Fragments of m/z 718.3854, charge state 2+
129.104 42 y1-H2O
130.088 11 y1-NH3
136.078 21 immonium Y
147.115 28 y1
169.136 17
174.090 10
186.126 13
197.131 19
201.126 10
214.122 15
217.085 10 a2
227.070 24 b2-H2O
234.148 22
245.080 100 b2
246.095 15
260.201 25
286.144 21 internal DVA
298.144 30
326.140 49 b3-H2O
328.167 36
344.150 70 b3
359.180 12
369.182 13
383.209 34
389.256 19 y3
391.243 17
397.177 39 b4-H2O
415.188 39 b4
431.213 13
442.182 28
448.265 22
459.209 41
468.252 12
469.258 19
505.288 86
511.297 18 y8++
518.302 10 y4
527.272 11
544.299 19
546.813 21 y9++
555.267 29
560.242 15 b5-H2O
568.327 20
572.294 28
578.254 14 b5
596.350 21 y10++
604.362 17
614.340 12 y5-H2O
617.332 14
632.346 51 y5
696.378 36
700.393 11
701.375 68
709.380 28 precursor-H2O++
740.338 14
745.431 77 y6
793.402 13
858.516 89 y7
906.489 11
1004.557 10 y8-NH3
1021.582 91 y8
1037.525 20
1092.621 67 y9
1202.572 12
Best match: EDVAYLLNENKK
Conf.: almost certain, 99%
PTMs: none
Share of listed intensity explained: 55%
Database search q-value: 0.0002
Source protein: Gamma-glutamyl phosphate reductase (proA, A0A2X0QBY5)
Taxon: Brochothrix thermosphacta
Residues whose order the peaks leave open: E1-D2, N10-K11

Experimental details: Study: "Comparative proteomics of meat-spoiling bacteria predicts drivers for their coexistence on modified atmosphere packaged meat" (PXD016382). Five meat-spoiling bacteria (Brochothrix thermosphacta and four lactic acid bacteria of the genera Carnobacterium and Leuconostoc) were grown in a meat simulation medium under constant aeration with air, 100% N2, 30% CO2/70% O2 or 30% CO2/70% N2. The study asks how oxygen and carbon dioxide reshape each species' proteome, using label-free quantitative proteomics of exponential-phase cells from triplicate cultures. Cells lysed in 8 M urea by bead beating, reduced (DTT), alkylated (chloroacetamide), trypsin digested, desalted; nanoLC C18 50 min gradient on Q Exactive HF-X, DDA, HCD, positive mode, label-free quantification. Recorded for this sample: material: bacterial cells; medium: meat simulation medium; time: exponential growth phase. The digesting enzyme was trypsin. Which instrument and fragmentation? Q Exactive HF-X and HCD.